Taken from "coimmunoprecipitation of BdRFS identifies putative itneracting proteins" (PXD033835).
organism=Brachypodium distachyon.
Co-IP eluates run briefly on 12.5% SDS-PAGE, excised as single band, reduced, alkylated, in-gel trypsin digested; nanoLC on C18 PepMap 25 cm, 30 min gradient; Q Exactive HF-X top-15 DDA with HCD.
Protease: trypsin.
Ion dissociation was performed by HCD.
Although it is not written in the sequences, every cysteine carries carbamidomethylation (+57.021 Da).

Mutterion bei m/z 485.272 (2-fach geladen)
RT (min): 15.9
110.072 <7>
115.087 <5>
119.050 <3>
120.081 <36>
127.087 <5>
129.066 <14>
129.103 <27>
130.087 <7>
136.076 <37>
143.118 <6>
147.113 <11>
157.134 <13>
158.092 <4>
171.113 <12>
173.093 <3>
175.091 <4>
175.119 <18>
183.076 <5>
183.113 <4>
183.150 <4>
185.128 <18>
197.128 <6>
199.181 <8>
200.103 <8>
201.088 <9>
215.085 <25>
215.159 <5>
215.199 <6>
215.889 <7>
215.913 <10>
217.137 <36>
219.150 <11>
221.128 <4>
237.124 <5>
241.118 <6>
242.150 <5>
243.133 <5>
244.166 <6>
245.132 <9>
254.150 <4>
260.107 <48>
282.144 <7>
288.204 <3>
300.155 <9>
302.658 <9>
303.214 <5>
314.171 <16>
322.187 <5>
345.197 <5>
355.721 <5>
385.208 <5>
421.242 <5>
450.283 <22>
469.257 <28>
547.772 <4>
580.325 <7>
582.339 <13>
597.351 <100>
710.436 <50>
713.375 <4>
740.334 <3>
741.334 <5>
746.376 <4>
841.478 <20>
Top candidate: GAMIFFRK (confident)
Molecular formula: C46H72N12O9S
Theoretical neutral mass: 968.5266 Da
Bonds covered: 6 of 7
Protein's organism: Brachypodium distachyon
Neutral mass: 968.529 Da
Matched peaks: 597.351 y4, 710.436 y5, 260.107 b3, 217.137 internal-MI-CO, 120.081 imm F, 129.103 y1-H2O, 450.283 y3, 841.478 y6, 129.066 b2, 147.113 y1, 245.132 internal-MI, 130.087 y1-NH3, 580.325 y4-NH3, 303.214 y2, 421.242 y6++, 355.721 y5++